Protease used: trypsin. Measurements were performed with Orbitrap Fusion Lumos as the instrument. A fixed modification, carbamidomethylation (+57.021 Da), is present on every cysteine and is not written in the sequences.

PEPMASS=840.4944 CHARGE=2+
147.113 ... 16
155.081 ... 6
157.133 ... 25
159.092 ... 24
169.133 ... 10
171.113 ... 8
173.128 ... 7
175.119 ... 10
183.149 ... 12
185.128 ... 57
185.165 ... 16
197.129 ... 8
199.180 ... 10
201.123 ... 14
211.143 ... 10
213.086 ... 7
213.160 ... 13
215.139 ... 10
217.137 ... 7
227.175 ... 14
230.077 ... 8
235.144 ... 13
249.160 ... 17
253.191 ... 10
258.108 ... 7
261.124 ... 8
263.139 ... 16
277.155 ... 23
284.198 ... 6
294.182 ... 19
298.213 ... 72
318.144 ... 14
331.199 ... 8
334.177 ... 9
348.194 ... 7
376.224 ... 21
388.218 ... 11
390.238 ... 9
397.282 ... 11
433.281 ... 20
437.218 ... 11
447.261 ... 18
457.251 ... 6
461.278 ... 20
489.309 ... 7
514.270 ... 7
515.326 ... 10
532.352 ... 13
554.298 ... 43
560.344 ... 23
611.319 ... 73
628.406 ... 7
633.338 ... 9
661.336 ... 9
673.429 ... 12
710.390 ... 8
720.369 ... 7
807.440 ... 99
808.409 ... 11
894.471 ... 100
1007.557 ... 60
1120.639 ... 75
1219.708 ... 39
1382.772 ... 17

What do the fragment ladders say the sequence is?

The precursor ion (m/z 840.4944, charge 2+) has a neutral mass of 1678.974 Da.

y-ion ladder, read starting at the C-terminus, from H2O plus a proton (19.018):
y1 147.113: +128.095 = K
y2 294.182: +147.069 = F
y4 554.298: +260.116 = a gap that fits L/I + M(+15.99), or P + Y (order open)
y5 611.319: +57.021 = G
y6 710.390: +99.071 = V
y7 807.440: +97.050 = P
y8 894.471: +87.031 = S
y9 1007.557: +113.086 = L/I
y10 1120.639: +113.082 = L/I
y11 1219.708: +99.069 = V
y12 1382.772: +163.064 = Y
Difference between MH+ and the last y ion: 297.21 = an unresolved gap

b ladder (N-terminus first), start = proton (1.007):
b2 185.128: +184.121 = a gap that fits A + L/I (order open)
b3 298.213: +113.085 = L/I
b4 461.278: +163.065 = Y
b5 560.344: +99.066 = V
b6 673.429: +113.085 = L/I

That gives [184.121]LYVLLSPVG[260.116]FK; these steps do not settle the rest. Any L could be I.

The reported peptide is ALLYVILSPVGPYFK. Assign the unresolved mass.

184.121 Da is AL, whose residues add up to 184.121.
260.116 Da is PY, whose residues add up to 260.116.
Peptide mass: 1678.970 Da (calculated).

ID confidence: very high, 99%
Peak assignments: 147.113 -> y1, 294.182 -> y2, 554.298 -> y4, 611.319 -> y5, 710.390 -> y6, 807.440 -> y7, 894.471 -> y8, 1007.557 -> y9, 1120.639 -> y10, 1219.708 -> y11, 1382.772 -> y12, 185.128 -> b2, 298.213 -> b3, 461.278 -> b4, 560.344 -> b5, 673.429 -> b6, 277.155 -> y2-NH3, 157.133 -> a2, 433.281 -> a4, 532.352 -> a5, 155.081 -> int GP, 169.133 -> int PV-CO, 173.128 -> int LS-CO, 185.165 -> int VI-CO, 197.129 -> int PV, 199.180 -> int LL-CO, 201.123 -> int LS, 213.160 -> int VI, 227.175 -> int LL, 235.144 -> int YV-CO, 261.124 -> int PY, 263.139 -> int YV, 318.144 -> int GPY, 376.224 -> int LYV, 390.238 -> int LLY, 489.309 -> int LLYV, 661.336 -> int PVGPYF